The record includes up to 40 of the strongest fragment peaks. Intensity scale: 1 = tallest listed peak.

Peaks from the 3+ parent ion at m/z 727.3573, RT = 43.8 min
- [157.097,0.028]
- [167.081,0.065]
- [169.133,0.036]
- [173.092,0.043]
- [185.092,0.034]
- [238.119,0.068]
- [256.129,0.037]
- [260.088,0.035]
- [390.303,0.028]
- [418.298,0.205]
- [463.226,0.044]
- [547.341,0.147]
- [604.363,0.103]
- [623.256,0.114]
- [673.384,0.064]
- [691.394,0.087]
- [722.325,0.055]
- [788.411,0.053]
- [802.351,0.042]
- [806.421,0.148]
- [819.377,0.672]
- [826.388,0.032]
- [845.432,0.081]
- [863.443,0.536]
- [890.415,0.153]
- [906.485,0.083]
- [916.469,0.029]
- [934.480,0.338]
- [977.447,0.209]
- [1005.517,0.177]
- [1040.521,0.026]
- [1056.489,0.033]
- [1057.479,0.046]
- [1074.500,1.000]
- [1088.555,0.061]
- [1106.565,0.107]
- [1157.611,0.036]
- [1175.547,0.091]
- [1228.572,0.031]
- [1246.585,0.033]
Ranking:
* (+304.21)-IEGSN(+0.98)GAATPSAPVC(+57.02)GSGSR - near certain
Calculated mass: 2179.0500 Da
Mass error: +0.0 ppm
Share of listed intensity explained: 98%
Backbone bonds with an ion: 15 of 19
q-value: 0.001
Organism: Rattus norvegicus
Stretches of unproven order: G16-R20
Annotated peaks: 157.097 int. PS-28 | 167.081 int. PS-18 | 173.092 int. AT | 185.092 int. PS | 238.119 int. PSA-18 | 256.129 int. PSA | 260.088 int. GSN(+0.98) | 390.303 a1 | 418.298 b1 | 463.226 y5 | 547.341 b2 | 604.363 b3 | 623.256 y6 | 673.384 b4-18 | 691.394 b4 | 722.325 y7 | 788.411 b5-18 | 802.351 y8-17 | 806.421 b5 | 819.377 y8 | 845.432 b6-18 | 863.443 b6 | 890.415 y9 | 906.485 a7 | 916.469 b7-18 | 934.480 b7 | 977.447 y10 | 1005.517 b8 | 1056.489 y11-18 | 1057.479 y11-17 | 1074.500 y11 | 1088.555 b9-18 | 1106.565 b9 | 1175.547 y12 | 1228.572 y13-18 | 1246.585 y13

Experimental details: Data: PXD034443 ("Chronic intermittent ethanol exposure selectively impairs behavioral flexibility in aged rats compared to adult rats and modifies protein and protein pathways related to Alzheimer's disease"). The sample was prepared from Rattus norvegicus. The sample: material: hippocampus; time: young adult (8 weeks old at start); tmt mix: ethanol gavage and water gavage rats; fraction: 13. The protease here was trypsin. Recorded on Q Exactive HF.